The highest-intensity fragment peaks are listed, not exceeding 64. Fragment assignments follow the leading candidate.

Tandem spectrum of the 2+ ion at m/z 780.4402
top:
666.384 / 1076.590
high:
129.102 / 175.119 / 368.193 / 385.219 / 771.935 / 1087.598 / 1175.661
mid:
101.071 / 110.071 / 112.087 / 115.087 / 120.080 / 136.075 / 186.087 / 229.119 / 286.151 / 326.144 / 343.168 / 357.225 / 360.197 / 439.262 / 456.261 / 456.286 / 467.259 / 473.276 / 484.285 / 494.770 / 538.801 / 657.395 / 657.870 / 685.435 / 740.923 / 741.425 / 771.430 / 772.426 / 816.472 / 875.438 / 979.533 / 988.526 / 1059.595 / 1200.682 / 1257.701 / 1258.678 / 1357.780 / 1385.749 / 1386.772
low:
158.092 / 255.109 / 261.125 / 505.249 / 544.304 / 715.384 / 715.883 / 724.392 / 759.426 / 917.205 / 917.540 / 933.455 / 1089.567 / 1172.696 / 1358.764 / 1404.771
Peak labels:
y1: 175.119
y3: 360.197
y4: 473.276
y6: 685.435
y7: 816.472
y8: 979.533
y9: 1076.590
y9++: 538.801
y10: 1175.661
y11++: 666.384
b2: 229.119
b3: 385.219
b4: 484.285
b7: 875.438
b8: 988.526
b8++: 494.770
b9: 1087.598
b9++: 544.304
b10: 1200.682
b11: 1257.701
b12: 1385.749
y1-NH3: 158.092
y2-NH3: 286.151
y3-NH3: 343.168
y4-NH3: 456.261
y11-NH3++: 657.870
y12-NH3++: 715.384
b3-NH3: 368.193
b4-NH3: 467.259
a3: 357.225
a9: 1059.595
precursor-H2O++: 771.430
precursor-NH3++: 771.935
internal GQ: 186.087
internal PY: 261.125
internal PYML: 505.249
immonium Q: 101.071
immonium R-NH3: 112.087
immonium Y: 136.075
y12-NH3++ M+1: 715.883
Possible peptides:
#1 LDRVPYMLVLGQR, 0.99
Elemental formula: C70H118N20O18S | Theoretical neutral mass: 1558.8654 Da | Error: +0.3 ppm | Share of listed intensity explained: 78% | Cleavages seen: 11 of 12 | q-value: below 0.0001 | Source protein: Threonine--tRNA ligase (thrS, B2UMJ4) | Protein positions: 576-588 | Order not fixed by the main ion series: L1-D2

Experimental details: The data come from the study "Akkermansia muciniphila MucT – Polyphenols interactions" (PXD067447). organism=Akkermansia muciniphila ATCC BAA-835. Protease for the digest: trypsin. Fragmentation by HCD; spectra measured on Orbitrap Exploris 480.